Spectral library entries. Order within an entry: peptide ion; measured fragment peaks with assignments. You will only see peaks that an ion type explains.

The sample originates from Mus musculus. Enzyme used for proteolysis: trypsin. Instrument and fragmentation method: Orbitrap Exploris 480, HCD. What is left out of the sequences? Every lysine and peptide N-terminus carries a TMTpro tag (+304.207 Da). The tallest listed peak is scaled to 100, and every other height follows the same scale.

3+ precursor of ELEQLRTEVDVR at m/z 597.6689
101.072 3 Q immonium
102.056 3 E immonium
112.088 3 R-17 immonium
157.109 1 y1-18
158.093 6 y1-17
175.119 27 y1
215.140 2 int. LE-28
243.135 2 int. LE
257.161 7 y2-17
274.188 100 y2
305.214 2 tag ion
371.193 1 int. LEQ
434.258 4 b1
488.284 2 y4
547.344 4 b2
617.327 1 y5
652.365 4 b8^2
676.386 5 b3
701.901 1 b9^2
718.376 4 y6
759.414 18 b10^2
804.446 3 b4
857.451 2 y7-17
Confidence: probable

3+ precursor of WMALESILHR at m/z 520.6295
102.056 17 E immonium
104.053 10 M immonium
110.072 57 H immonium
156.593 3 y2^2
158.093 7 y1-17
175.119 57 y1
215.140 6 int. LE-28
223.156 4 int. LH-28
243.134 7 int. LE
251.151 10 int. LH
295.151 17 y2-17
305.214 18 tag ion
312.178 24 y2
368.709 3 y6-18^2
408.236 10 y3-17
425.262 34 y3
463.299 18 a1
491.295 68 b1
538.347 18 y4
594.341 9 a2
622.336 100 b2
625.379 73 y5
665.378 13 a3
693.373 100 b3
736.411 17 y6-18
754.422 59 y6
778.462 4 a4
806.457 17 b4
867.507 21 y7
935.502 6 b5
938.543 10 y8
1004.521 5 b6-18
1022.532 4 b6
Confidence: confident